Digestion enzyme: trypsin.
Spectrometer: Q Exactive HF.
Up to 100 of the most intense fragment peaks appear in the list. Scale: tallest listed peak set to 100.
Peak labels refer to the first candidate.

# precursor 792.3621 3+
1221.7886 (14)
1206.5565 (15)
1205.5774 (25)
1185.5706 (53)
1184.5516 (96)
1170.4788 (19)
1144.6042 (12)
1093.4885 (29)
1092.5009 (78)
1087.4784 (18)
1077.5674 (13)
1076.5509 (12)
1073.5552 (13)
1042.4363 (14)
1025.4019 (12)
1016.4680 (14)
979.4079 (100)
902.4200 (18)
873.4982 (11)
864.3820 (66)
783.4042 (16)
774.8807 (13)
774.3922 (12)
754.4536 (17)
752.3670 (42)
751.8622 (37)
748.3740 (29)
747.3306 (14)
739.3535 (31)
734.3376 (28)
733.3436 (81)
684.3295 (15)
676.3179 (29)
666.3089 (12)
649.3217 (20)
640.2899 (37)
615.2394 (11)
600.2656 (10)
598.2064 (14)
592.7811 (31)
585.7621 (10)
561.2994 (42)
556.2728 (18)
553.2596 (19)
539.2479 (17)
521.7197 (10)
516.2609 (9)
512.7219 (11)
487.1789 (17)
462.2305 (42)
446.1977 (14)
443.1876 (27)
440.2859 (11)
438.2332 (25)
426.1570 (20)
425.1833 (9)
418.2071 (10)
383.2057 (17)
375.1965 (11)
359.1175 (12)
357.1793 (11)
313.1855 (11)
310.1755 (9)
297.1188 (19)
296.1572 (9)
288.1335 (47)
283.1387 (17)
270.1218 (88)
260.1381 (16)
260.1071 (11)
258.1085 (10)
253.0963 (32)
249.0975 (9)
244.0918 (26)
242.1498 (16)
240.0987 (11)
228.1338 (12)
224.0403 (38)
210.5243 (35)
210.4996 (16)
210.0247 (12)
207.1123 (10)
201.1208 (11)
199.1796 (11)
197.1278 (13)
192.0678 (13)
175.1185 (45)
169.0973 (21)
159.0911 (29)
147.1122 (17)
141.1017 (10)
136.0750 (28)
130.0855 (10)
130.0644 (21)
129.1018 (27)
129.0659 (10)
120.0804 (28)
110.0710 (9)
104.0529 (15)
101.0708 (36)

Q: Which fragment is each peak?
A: 101.0708 a1; 104.0529 immonium M; 175.1185 y1; 297.1188 b3-NH3; 359.1175 int DNE; 375.1965 y3; 425.1833 b4-H2O; 426.1570 b4-NH3; 443.1876 b4; 462.2305 y4; 487.1789 int QDNE; 539.2479 b5-NH3; 556.2728 b5; 561.2994 y5; 666.3089 b6-H2O; 676.3179 y6; 684.3295 b6; 733.3436 y7; 864.3820 y8; 979.4079 y9; 1025.4019 b9-NH3; 1042.4363 b9; 1092.5009 y10; 1205.5774 y11

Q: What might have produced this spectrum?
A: QANEIQDNEQILDMGDVSAER - confident, 99%

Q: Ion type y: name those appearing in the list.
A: y1, y3, y4, y5, y6, y7, y8, y9, y10 and y11.

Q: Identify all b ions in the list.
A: b4, b5, b6 and b9.